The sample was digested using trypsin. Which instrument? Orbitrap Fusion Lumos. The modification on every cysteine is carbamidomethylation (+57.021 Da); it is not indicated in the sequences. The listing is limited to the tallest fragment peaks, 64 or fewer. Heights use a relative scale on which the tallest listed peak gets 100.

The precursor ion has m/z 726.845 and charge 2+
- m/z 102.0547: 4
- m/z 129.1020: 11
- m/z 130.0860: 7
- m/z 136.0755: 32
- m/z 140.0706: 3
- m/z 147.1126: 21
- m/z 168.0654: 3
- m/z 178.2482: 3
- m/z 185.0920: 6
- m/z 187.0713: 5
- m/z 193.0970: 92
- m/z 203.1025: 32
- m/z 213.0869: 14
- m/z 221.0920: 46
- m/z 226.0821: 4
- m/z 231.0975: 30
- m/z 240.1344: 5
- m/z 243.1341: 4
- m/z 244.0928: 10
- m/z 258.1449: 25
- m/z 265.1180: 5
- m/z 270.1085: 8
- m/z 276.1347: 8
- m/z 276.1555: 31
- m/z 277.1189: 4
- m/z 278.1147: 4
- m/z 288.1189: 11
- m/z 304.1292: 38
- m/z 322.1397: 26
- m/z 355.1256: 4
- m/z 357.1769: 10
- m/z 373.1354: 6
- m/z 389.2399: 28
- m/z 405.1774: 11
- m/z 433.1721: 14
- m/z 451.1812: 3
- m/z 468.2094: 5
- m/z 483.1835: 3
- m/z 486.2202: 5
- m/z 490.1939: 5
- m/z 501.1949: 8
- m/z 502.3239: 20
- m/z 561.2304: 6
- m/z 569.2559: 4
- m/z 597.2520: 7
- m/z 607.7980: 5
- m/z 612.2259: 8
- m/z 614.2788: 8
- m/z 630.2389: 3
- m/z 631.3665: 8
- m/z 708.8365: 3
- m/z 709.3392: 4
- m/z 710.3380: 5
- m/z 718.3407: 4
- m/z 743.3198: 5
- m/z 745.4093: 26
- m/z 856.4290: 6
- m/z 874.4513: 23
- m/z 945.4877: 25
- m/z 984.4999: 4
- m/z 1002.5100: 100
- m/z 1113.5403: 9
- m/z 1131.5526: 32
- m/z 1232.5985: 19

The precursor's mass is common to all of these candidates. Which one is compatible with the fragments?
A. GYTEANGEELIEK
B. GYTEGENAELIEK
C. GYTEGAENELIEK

Answer: C

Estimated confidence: 0.99
Marked peaks: imm. E at 102.0547; y1-H2O at 129.1020; y1-NH3 at 130.0860; imm. Y at 136.0755; y1 at 147.1126; internal EG at 187.0713; a2 at 193.0970; internal TE-CO at 203.1025; internal TE-H2O at 213.0869; b2 at 221.0920; internal EN-H2O at 226.0821; internal TE at 231.0975; internal EL at 243.1341; internal EN at 244.0928; y2-H2O at 258.1449; internal YT at 265.1180; internal TEG-H2O at 270.1085; y2 at 276.1555; internal TEG at 288.1189; b3-H2O at 304.1292; b3 at 322.1397; internal ENE-H2O at 355.1256; internal NEL at 357.1769; internal ENE at 373.1354; y3 at 389.2399; b4-H2O at 433.1721; b4 at 451.1812; internal ENEL at 486.2202; b5-H2O at 490.1939; y4 at 502.3239; b6-H2O at 561.2304; y11-H2O++ at 607.7980; y5 at 631.3665; y6 at 745.4093; y7 at 874.4513; y8 at 945.4877; y9-H2O at 984.4999; y9 at 1002.5100; y10-H2O at 1113.5403; y10 at 1131.5526; y11 at 1232.5985